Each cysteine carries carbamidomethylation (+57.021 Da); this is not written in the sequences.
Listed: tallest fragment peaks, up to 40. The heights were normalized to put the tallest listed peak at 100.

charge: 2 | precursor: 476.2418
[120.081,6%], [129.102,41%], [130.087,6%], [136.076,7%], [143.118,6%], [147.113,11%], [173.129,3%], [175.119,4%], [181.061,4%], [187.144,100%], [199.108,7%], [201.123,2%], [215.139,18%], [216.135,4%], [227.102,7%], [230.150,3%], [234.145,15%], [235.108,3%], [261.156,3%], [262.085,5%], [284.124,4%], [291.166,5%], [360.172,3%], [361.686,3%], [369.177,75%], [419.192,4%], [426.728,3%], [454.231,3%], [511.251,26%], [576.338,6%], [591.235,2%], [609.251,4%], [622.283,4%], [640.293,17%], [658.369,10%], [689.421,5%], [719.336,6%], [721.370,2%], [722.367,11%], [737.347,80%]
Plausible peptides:
1. TLPEGYGSK (99%)
Mods: none | Theoretical neutral mass: 950.4709 Da | Matched intensity: 83% | Bonds covered: 7 of 8 | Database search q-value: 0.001 | Observed mass: 950.469 Da
Annotation:
m/z 129.102: y1-H2O
m/z 130.087: y1-NH3
m/z 136.076: imm Y
m/z 147.113: y1
m/z 187.144: a2
m/z 199.108: internal PE-CO
m/z 215.139: b2
m/z 216.135: y2-H2O
m/z 227.102: internal PE
m/z 234.145: y2
m/z 284.124: internal PEG
m/z 291.166: y3
m/z 360.172: y7-H2O++
m/z 369.177: y7++
m/z 454.231: y4
m/z 511.251: y5
m/z 622.283: y6-H2O
m/z 640.293: y6
m/z 719.336: y7-H2O
m/z 737.347: y7

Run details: The digest was prepared with trypsin. The fragments were produced by HCD.